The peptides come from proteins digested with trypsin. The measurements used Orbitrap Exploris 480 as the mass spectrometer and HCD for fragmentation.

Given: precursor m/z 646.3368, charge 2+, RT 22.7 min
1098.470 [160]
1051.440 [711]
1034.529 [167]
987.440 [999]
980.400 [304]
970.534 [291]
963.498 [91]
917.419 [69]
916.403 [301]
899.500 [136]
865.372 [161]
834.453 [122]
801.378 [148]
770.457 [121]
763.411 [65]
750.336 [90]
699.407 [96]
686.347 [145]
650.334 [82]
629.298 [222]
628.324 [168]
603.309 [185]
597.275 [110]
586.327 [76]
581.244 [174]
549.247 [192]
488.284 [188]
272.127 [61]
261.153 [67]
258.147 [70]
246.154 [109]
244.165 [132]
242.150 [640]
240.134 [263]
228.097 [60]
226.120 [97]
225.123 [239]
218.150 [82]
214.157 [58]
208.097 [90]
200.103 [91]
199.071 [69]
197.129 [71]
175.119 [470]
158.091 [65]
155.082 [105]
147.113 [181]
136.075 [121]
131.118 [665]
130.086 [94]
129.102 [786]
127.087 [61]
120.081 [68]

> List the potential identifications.
EKAEALLNTM[Oxidation]R, 95%

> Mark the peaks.
ion	m/z
y(1)-NH3	158.091
y(1)	175.119
b(2)-H2O	240.134
b(2)	258.147
y(5)	650.334
y(6)	763.411
y(7)-CH4SO	770.457
y(7)	834.453
y(8)-CH4SO	899.500
y(8)	963.498
b(9)	970.534
y(9)	1034.529

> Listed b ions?
b2 and b9.

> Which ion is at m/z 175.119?
The signal at m/z 175.119 corresponds to y(1), namely the last residue (R), charge 1+.